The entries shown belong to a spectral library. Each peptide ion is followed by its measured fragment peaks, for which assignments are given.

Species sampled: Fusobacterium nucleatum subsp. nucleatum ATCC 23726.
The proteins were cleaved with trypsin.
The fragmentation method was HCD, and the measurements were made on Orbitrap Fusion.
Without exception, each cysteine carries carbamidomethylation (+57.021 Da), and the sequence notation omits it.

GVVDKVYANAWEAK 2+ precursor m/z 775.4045
130.066, 11
130.085, 21 = y1-NH3
136.075, 52 = imm(Y)
147.113, 32 = y1
157.098, 43 = b2
159.091, 43 = imm(W)
173.454, 100
175.119, 21
199.182, 15
200.139, 21 = y2-H2O
201.124, 28 = y2-NH3
211.146, 11
212.102, 10
215.140, 19
218.151, 63 = y2
226.119, 39
228.134, 17
243.135, 18
244.130, 52 = internal DK
245.127, 12
256.163, 17 = b3
268.117, 12
325.188, 19
329.185, 27 = y3-H2O
342.142, 10
343.200, 28 = a4
347.192, 23 = y3
371.193, 11 = b4
372.178, 15
387.163, 11
420.204, 11
442.264, 20 = internal VVDK
458.211, 11
462.260, 12
497.274, 11
531.240, 12
533.270, 26 = y4
565.314, 27
570.342, 12
580.333, 12
590.822, 12
598.359, 36 = b6
604.301, 17 = y5
605.316, 17
691.323, 22
692.310, 17
700.802, 19
718.353, 33 = y6
739.349, 14
744.373, 15
745.376, 16
754.337, 14
789.389, 48 = y7
791.406, 16
823.422, 14
833.420, 14
923.452, 22
934.448, 30 = y8-H2O
952.457, 96 = y8
954.446, 18
973.457, 17
1018.530, 16
1051.514, 63 = y9
1294.639, 24 = y11
Reliability: 0.99

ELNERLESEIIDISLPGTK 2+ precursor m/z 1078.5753
173.431, 10
173.470, 3
201.122, 3 = internal IS
215.138, 2 = a2
228.134, 2 = internal LN
229.119, 2 = internal ID
230.149, 4 = y2-H2O
235.109, 2
243.136, 2 = b2
248.160, 9 = y2
256.129, 10 = internal PGT
274.140, 3
298.140, 3 = internal DIS-H2O
305.183, 9 = y3
316.150, 2 = internal DIS
342.205, 2 = internal IID
366.213, 3
384.225, 11 = y4-H2O
402.236, 100 = y4
515.321, 8 = y5
541.763, 2 = b9-H2O(2+)
550.764, 5 = b9(2+)
602.351, 9 = y6
607.307, 4 = b10(2+)
624.302, 2 = b5-H2O
642.331, 3 = b5
715.432, 6 = y7
721.365, 3 = b12(2+)
755.412, 2 = b6
830.460, 3 = y8
866.426, 2 = b7-H2O
884.452, 6 = b7
971.478, 3 = b8
1015.519, 8
1069.564, 3 = precursor-H2O(2+)
1070.555, 4
1072.530, 2 = a9
1082.514, 3 = b9-H2O
1086.553, 4
1087.572, 2
1100.523, 15 = b9
1185.625, 2
1195.612, 2 = b10-H2O
1199.626, 5
1213.608, 13 = b10
1298.702, 4 = a11
1326.679, 5 = b11
1423.712, 3 = b12-H2O
1424.696, 3 = b12-NH3
1441.717, 30 = b12
1492.789, 2
1493.760, 2
1554.792, 4 = b13
1613.834, 2 = a14
1614.835, 3 = a14+i
1623.818, 6 = b14-H2O
1641.825, 9 = b14
1708.894, 3
1710.950, 2
1726.912, 23 = a15
1736.895, 3 = b15-H2O
1754.900, 15 = b15
1755.925, 14
1757.971, 3
Reliability: 0.99